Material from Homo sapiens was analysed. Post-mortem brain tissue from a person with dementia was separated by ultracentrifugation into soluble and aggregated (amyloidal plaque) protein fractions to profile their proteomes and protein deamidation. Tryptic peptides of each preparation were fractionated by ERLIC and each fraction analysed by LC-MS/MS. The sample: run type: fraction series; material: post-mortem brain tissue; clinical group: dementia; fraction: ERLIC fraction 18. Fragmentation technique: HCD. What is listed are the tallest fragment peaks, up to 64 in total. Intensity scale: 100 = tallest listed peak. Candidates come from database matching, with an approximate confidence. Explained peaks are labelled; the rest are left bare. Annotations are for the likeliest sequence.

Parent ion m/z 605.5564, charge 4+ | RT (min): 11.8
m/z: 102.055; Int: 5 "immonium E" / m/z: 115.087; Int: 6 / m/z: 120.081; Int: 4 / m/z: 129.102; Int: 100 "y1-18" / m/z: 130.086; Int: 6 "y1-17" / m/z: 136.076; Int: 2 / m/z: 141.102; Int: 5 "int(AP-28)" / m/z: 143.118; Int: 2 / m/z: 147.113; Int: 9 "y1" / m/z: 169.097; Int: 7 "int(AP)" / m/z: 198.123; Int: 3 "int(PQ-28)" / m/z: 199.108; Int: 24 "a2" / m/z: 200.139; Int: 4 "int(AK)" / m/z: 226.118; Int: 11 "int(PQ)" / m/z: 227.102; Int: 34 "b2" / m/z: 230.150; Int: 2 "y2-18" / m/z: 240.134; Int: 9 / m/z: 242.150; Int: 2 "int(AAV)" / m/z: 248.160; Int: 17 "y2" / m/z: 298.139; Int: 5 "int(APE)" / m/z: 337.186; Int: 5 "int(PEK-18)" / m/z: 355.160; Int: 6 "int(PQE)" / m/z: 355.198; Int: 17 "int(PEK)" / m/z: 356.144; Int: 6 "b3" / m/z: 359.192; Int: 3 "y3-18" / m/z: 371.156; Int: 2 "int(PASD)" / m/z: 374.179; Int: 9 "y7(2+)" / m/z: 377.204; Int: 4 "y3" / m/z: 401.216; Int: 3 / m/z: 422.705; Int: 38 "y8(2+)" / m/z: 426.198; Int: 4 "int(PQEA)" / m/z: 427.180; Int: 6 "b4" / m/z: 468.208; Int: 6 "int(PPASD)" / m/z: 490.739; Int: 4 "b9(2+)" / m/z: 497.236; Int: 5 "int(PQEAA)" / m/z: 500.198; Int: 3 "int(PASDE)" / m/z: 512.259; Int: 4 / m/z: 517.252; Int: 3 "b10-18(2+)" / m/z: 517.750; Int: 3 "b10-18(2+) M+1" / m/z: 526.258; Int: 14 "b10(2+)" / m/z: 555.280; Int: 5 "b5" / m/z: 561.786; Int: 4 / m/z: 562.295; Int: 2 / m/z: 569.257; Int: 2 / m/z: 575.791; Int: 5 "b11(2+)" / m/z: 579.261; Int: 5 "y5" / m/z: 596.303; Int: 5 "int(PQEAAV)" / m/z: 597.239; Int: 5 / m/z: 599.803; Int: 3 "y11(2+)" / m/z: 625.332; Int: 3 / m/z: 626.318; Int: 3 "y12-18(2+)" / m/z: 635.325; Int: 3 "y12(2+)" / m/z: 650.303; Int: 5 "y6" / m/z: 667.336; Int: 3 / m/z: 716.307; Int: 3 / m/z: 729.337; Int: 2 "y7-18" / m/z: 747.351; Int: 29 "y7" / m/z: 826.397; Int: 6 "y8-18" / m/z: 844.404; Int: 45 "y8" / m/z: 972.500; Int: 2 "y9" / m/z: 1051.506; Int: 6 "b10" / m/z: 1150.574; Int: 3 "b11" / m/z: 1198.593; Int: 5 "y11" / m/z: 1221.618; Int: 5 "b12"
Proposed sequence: PQ(+0.98)EAKPQEAAVAPEKPPASDETK
Probability correct: 95%
Next best: n/a
PTMs: deamidation on Q2
Chemical formula: C104H167N27O39
Monoisotopic mass: 2418.1914 Da
Share of listed intensity explained: 90%
From protein: Myristoylated alanine-rich C-kinase substrate (MARCKS, P29966)
Location: 234-256
Protein's organism: Homo sapiens
Residues the ladder does not order: P1-Q2, P6-A9, P13-E14, S19-D20